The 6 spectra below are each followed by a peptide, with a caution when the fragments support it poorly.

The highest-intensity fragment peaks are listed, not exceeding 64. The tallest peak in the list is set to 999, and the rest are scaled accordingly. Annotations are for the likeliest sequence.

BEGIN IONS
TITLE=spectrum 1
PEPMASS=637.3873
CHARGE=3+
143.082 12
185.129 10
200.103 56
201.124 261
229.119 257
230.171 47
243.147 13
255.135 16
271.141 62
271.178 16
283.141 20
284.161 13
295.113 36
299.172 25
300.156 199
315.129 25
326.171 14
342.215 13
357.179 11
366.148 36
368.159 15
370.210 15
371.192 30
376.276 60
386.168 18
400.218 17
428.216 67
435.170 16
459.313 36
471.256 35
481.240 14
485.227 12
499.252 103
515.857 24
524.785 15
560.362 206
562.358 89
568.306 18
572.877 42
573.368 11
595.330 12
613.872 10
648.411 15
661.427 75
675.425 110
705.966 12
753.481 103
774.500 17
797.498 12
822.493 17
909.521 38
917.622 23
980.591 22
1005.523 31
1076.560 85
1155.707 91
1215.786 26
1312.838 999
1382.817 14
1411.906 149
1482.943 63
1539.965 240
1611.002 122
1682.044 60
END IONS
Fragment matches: y1 +K[TMT6plex] = 376.276; y3 +PS = 560.362; y4 +K[TMT6plex] = 917.622; y4^2+ = 459.313; y5^2+ +L = 515.857; y6^2+ +N = 572.877; y7 +A = 1215.786; y8 +P = 1312.838; y9 +V = 1411.906; y10 +A = 1482.943; y11 +G = 1539.965; y12 +A = 1611.002; y13 +A = 1682.044; b2 +DL = 229.119; b3 +A = 300.156; b4 +A = 371.192; b5 +G = 428.216; b6 +A = 499.252; y8-NH3^2+ = 648.411; y12-NH3^2+ = 797.498; b6-H2O = 481.240; a2 = 201.124; a5 = 400.218; a6 = 471.256; int AA = 143.082; int LA = 185.129; int AAG = 200.103; int AAGA = 271.141; int PAN = 283.141; int ANL = 299.172; int PANLK[TMT6plex] = 753.481; tag ion = 230.171
Suggested sequence: DLAAGAVPANLK[TMT6plex]PSK[TMT6plex] (0.99)

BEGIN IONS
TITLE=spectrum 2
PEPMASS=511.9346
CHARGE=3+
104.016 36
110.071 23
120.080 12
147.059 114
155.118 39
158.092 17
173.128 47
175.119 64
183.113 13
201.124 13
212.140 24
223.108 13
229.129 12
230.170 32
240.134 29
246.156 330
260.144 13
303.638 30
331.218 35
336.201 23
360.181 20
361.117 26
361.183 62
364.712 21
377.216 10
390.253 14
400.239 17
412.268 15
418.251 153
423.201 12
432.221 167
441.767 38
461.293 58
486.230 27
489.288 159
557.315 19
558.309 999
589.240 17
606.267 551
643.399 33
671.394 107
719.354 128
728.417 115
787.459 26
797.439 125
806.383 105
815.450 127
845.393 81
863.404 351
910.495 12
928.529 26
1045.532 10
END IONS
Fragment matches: y1 +R = 175.119; y2 +A = 246.156; y3 +D = 361.183; y4 +A = 432.221; y5 +C[Propionamide] = 606.267; y5^2+ = 303.638; y6 +L = 719.354; y6^2+ = 360.181; y7 +S = 806.383; y8 +G = 863.404; b1 +[TMT6plex]-T = 331.218; b2 +S = 418.251; b3 +A = 489.288; b4 +S[Dehydrated] = 558.309; b5 +I = 671.394; b6 +G = 728.417; b7 +S = 815.450; b8 +L = 928.529; y1-NH3 = 158.092; y2-NH3 = 229.129; y5-NH3 = 589.240; y8-H2O = 845.393; y8-H2O^2+ = 423.201; b2-H2O = 400.239; b7-H2O = 797.439; a2 = 390.253; a3 = 461.293; a5 = 643.399; int S[Dehydrated]I-CO = 155.118; int SL-CO = 173.128; int S[Dehydrated]I = 183.113; int SL = 201.124; int S[Dehydrated]IG = 240.134; int C[Propionamide]AD = 361.117; tag ion = 230.170
Suggested sequence: [TMT6plex]-TSAS[Dehydrated]IGSLC[Propionamide]ADAR (0.90)

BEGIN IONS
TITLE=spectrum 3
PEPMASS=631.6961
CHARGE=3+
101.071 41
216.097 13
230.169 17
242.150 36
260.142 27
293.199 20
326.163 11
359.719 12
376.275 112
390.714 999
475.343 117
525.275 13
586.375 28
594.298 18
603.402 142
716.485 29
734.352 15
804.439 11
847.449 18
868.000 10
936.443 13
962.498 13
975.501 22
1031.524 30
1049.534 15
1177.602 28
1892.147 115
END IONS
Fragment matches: y1 +K[TMT6plex] = 376.275; y2 +V = 475.343; y3 +Q = 603.402; y4 +I = 716.485; b2 +LQ = 242.150; b5 +QSH = 594.298; b7 +PL = 804.439; b9 +SA = 962.498; b10 +S = 1049.534; b10^2+ = 525.275; b11 +Q = 1177.602; y3-NH3 = 586.375; b10-H2O = 1031.524; immonium Q = 101.071; tag ion = 230.169
Suggested sequence: LQQSHPLSASQIQVK[TMT6plex] (0.99)

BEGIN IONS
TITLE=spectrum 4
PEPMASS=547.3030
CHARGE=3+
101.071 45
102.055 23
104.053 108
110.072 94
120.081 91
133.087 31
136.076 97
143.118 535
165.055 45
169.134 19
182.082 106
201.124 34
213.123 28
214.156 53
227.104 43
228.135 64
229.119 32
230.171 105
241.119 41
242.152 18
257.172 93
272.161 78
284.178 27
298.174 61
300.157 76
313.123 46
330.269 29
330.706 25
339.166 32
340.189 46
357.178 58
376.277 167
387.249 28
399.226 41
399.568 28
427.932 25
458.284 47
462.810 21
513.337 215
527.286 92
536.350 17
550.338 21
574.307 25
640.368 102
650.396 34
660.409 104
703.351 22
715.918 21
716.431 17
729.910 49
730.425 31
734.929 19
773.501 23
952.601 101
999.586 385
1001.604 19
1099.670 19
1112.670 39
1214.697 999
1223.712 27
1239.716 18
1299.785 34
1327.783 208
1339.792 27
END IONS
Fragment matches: y1 +Y = 182.082; y2 +M = 313.123; b2 +[TMT6plex]-LD = 458.284; b3^2+ +H = 298.174; b4 +K[TMT6plex] = 952.601; b5 +F = 1099.670; b5^2+ = 550.338; b6 +D = 1214.697; b7 +L = 1327.783; b8^2+ +M = 729.910; a7 = 1299.785; immonium M = 104.053; immonium H = 110.072; immonium F = 120.081; immonium Y = 136.076; tag ion = 230.171
Suggested sequence: [TMT6plex]-LDHK[TMT6plex]FDLMY (0.99)

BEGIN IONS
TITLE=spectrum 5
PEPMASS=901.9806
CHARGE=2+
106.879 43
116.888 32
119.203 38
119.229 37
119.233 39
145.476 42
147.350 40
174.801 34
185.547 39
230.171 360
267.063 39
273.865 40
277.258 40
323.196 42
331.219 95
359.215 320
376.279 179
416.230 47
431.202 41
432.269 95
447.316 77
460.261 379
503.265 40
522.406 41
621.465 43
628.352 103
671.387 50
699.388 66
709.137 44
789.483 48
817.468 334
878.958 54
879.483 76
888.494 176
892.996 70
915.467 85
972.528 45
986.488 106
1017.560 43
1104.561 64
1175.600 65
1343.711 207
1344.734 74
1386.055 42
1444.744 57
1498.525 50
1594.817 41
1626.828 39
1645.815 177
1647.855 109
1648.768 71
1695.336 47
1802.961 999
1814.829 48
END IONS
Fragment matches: y1 +K[TMT6plex] = 376.279; y2 +A = 447.316; y6 = 817.468; y7 +A = 888.494; y8 +E = 1017.560; y9 +S = 1104.561; y10 +A = 1175.600; y12 +PA = 1343.711; y13 +T = 1444.744; b1 +[TMT6plex]-E = 359.215; b2 +T = 460.261; b4 +PA = 628.352; b5 +A = 699.388; b7 +SE = 915.467; b8 +A = 986.488; a1 = 331.219; a2 = 432.269; p = 1802.961; tag ion = 230.171
Suggested sequence: [TMT6plex]-ETPAASEAPSS[Formyl]AAK[TMT6plex] (0.45) / [TMT6plex]-ETPAASEAPS[Formyl]SAAK[TMT6plex] (0.40)

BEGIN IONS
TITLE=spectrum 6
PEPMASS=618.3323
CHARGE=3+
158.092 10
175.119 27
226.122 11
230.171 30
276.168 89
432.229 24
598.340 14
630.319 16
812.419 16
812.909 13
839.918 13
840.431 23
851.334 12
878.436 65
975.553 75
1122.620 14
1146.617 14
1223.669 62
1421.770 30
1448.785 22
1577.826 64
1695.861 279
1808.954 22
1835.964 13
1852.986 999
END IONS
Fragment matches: y1 +R = 175.119; y2 +T = 276.168; y5 +PQE = 630.319; y7 +FT = 878.436; y10 +K[TMT6plex]AN[Deamidated] = 1421.770; b2 +[TMT6plex]-SD = 432.229; b5 +K[TMT6plex]AN[Deamidated] = 975.553; b6 +F = 1122.620; b7 +T = 1223.669; b9 +PQ = 1448.785; b10 +E = 1577.826; y1-NH3 = 158.092; p = 1852.986; tag ion = 230.171
Suggested sequence: [TMT6plex]-SDK[TMT6plex]AN[Deamidated]FTPQETR (0.98)

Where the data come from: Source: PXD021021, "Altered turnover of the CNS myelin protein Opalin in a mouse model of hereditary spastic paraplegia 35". This one is from Mus musculus. The proteins were cleaved with trypsin. The mass spectrometer was LTQ Orbitrap Velos. Multiply charged fragments may be listed at their singly charged m/z, since the data were charge-deconvoluted.